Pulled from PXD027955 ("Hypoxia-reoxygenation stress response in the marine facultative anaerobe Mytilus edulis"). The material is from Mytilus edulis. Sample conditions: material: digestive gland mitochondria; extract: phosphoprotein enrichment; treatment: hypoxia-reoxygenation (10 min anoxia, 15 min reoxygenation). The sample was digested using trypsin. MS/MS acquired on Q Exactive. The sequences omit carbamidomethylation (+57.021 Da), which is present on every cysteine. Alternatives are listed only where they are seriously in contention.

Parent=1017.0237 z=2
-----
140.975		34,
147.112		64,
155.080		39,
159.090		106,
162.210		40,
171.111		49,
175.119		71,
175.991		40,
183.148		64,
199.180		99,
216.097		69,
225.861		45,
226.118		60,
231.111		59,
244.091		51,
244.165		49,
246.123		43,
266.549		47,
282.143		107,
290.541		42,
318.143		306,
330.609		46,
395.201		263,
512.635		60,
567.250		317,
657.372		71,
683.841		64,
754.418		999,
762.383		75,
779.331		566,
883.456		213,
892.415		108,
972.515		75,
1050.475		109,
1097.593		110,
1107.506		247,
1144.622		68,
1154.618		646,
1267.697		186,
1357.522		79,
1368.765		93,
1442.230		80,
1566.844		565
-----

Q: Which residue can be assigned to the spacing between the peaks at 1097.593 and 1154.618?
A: Measured gap 57.025 versus residue mass 57.021: a match to glycine (G).

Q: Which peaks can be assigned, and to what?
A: y_1 +R (175.119), y_6 (657.372), y_7 +P (754.418), y_8 +E (883.456), y_10 +TL (1097.593), y_11 +G (1154.618), y_12 +I (1267.697), y_15 +PTT (1566.844), b_2-H2O (231.111), b_3-H2O (318.143), int. IG (171.111), int. NT (216.097)

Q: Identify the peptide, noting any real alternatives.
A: FTSMPTTIGTLEPPLGNTR [very strong, 99%]

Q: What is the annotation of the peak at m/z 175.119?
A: For m/z 175.119, the assignment is y_1: the last residue (R), charge 1+.